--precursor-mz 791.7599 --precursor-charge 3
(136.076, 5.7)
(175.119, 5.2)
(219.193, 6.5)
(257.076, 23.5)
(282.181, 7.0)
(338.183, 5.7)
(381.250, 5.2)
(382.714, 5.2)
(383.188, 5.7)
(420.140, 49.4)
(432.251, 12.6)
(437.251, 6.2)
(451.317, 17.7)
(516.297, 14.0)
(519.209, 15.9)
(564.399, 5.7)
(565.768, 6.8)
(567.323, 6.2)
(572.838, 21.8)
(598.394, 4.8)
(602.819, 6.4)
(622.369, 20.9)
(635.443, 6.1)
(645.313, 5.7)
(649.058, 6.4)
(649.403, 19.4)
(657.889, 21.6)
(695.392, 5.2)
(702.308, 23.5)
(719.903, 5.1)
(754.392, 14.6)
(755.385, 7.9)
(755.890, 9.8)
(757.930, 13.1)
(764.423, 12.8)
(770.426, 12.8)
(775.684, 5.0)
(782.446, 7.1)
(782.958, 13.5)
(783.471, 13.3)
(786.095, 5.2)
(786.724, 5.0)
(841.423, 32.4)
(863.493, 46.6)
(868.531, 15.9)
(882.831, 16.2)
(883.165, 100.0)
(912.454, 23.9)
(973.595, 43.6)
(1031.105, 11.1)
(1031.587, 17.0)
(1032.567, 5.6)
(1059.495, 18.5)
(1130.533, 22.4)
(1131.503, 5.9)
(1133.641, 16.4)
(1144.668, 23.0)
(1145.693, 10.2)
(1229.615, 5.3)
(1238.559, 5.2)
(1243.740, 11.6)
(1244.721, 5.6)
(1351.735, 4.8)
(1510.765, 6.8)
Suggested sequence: (itraq8)-TVC(cam)VVPAIVAM(ox)ASGIM(ox)VYR
P(correct): 99%
Modifications: an iTRAQ 8-plex tag on the N-terminus, carbamidomethylation on C3, oxidation on M11 and oxidation on M16
Cleavages seen: 12 of 18
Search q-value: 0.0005
From protein: Nitrate/nitrite transporter (PTTT1_LOCUS48196, A0A8J9X9F9)
Residues: 200-218
Taxon: Phaeodactylum tricornutum
Stretches of unproven order: T1-V4, P6-A7, G14-M16
Peak identities:
immonium Y 136.076
y(1) 175.119
internal-PAI 282.181
y(2) 338.183
internal-VPAI 381.250
y(3) 437.251
y(10)++ 565.768
y(6) 754.392
y(14)++ 755.890
b(4) 764.423
precursor-CH4SO+++ 770.426
y(7) 841.423
b(5) 863.493
y(8) 912.454
b(7) 1031.587
y(9) 1059.495
y(10) 1130.533
b(8) 1144.668
b(9) 1243.740
y(14) 1510.765

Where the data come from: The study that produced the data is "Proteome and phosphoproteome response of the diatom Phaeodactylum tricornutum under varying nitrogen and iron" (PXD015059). In terms of species, the sample is from Phaeodactylum tricornutum. Experimental condition: material: cells. enzyme=trypsin. The spectra were recorded on LTQ Orbitrap Velos.